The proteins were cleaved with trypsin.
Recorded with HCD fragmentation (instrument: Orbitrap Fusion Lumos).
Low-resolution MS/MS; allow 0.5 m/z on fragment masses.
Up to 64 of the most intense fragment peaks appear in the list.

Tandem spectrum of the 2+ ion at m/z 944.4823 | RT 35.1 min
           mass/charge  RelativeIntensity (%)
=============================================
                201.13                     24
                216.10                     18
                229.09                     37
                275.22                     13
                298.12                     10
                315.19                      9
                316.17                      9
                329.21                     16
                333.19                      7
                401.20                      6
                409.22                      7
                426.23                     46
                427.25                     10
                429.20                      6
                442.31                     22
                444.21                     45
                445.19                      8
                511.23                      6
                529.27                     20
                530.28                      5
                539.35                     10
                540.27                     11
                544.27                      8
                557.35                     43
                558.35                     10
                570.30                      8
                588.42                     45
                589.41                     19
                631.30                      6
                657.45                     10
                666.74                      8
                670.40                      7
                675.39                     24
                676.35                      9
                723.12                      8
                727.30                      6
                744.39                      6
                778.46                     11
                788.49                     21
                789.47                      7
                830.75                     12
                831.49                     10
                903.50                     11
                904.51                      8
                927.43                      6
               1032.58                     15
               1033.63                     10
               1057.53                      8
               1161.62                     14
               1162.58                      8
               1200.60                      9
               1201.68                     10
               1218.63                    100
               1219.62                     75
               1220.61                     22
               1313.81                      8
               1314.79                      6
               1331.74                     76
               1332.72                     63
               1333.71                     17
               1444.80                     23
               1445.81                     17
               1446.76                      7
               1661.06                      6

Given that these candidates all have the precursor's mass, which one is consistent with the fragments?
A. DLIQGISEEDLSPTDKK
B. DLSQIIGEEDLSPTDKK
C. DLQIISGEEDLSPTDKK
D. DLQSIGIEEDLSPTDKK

Which one? B, DLSQIIGEEDLSPTDKK. b and y ions matched to peaks: 10 for A, 19 for B, 12 for C and 16 for D.

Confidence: 99%
Interpreted peaks: 275.22 = y2 | 588.42 = y5 | 675.39 = y6 | 788.49 = y7 | 903.50 = y8 | 1032.58 = y9 | 1161.62 = y10 | 1218.63 = y11 | 1331.74 = y12 | 1444.80 = y13 | 723.12 = y13 2+ | 830.75 = y15 2+ | 229.09 = b2 | 316.17 = b3 | 444.21 = b4 | 557.35 = b5 | 670.40 = b6 | 727.30 = b7 | 570.30 = y5-H2O | 1200.60 = y11-H2O | 1201.68 = y11-NH3 | 298.12 = b3-H2O | 426.23 = b4-H2O | 539.35 = b5-H2O | 540.27 = b5-NH3 | 201.13 = a2 | 529.27 = a5 | 657.45 = y6-H2O or y12-H2O 2+ | 445.19 = b4 M+1 | 558.35 = b5 M+1 | 589.41 = y5 M+1 | 676.35 = y6 M+1 | 789.47 = y7 M+1 | 904.51 = y8 M+1 | 1033.63 = y9 M+1 | 1162.58 = y10 M+1 | 1219.62 = y11 M+1 | 1332.72 = y12 M+1 | 1445.81 = y13 M+1